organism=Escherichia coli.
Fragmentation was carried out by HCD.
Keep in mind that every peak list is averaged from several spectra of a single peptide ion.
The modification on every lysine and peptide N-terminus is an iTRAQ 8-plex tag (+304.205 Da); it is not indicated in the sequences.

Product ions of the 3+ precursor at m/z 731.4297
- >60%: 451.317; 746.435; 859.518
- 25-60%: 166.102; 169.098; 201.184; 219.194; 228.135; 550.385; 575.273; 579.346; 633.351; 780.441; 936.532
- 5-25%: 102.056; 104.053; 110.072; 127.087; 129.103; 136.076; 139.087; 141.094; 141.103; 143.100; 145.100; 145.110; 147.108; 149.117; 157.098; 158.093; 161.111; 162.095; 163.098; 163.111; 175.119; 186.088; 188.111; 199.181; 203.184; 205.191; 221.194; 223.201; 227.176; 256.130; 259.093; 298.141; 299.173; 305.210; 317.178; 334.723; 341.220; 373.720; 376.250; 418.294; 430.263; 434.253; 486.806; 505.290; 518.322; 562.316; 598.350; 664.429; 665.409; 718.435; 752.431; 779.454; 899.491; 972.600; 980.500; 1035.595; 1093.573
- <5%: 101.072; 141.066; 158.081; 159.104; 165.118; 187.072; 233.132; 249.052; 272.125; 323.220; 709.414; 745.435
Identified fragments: [(451.317, "y1"), (550.385, "y2"), (665.409, "y3"), (780.441, "y4"), (936.532, "y6"), (1035.595, "y7"), (376.250, "b1"), (505.290, "b2"), (562.316, "b3"), (633.351, "b4"), (746.435, "b5"), (859.518, "b6"), (972.600, "b7"), (718.435, "a5"), (228.135, "int(AVG)"), (272.125, "int(GVD)"), (299.173, "int(INA)"), (341.220, "int(LIN)"), (102.056, "Imm-E"), (305.210, "tag ion")]
Call: AEGALLINAVGVDDVK
Certainty: 99%
Elemental formula: C83[13C]14H166N24[15N]2O30
Explained intensity: 43%
Bond coverage: 13 of 15
Protein's organism: Escherichia coli
Residues whose order the peaks leave open: N8-A9, G11-V12